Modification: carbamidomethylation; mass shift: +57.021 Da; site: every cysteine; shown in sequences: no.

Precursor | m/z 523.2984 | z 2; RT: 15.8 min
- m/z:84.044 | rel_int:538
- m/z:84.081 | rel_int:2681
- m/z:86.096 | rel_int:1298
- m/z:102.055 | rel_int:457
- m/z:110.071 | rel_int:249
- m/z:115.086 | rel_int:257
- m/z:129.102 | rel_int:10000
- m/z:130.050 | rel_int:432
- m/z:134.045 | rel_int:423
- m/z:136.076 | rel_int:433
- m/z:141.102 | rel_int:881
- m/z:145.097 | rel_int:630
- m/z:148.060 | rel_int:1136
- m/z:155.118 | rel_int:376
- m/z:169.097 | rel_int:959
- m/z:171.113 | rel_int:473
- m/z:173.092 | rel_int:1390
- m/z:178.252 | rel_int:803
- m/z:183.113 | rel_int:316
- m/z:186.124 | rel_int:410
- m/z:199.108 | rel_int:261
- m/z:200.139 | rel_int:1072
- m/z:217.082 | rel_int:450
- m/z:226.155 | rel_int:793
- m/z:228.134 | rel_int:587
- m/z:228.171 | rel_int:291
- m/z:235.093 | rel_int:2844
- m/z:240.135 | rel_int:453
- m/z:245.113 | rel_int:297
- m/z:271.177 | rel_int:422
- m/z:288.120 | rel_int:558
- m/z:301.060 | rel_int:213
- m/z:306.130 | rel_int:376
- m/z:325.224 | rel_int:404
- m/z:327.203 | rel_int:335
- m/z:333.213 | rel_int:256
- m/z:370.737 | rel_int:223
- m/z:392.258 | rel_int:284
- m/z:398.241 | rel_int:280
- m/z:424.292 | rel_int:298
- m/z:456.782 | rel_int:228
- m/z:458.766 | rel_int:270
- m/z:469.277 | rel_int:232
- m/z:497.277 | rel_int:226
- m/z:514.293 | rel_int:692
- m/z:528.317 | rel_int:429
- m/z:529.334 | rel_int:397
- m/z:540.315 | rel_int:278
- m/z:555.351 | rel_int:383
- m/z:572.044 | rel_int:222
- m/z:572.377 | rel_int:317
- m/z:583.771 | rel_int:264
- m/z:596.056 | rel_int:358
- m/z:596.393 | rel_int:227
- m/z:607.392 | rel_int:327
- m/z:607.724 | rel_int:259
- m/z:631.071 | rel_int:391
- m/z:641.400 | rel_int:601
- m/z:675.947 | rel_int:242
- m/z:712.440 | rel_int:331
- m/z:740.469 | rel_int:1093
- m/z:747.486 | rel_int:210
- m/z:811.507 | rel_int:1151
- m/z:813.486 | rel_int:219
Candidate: GKKDVLVATD (very strong)
Mods: none | Chemical formula: C45H80N12O16 | Calculated monoisotopic mass: 1044.5815 Da | Error: +0.7 ppm | Intensity explained: 33% | Bonds covered: 6 of 9 | Termini: one end was not made by the enzyme | Order not fixed by the main ion series: G1-K2, K3-V5
Explained peaks: 84.081 is immonium K-17, 86.096 is immonium L/I, 134.045 is y1, 169.097 is b2-17, 186.124 is b2, 217.082 is y2-18, 235.093 is y2, 288.120 is y3-18, 306.130 is y3, 370.737 is b7(2+), 456.782 is b9(2+), 514.293 is precursor-18(2+), 528.317 is b5, 641.400 is b6, 740.469 is b7, 811.507 is b8

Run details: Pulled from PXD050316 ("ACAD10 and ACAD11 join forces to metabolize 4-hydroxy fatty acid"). Material from Homo sapiens was analysed. Sample details: material: cell lysate affinity pull-down; extract: anti-HA pull-down. Enzyme used for proteolysis: Glu-C. Precursors were fragmented using HCD; instrument: Orbitrap Fusion Lumos.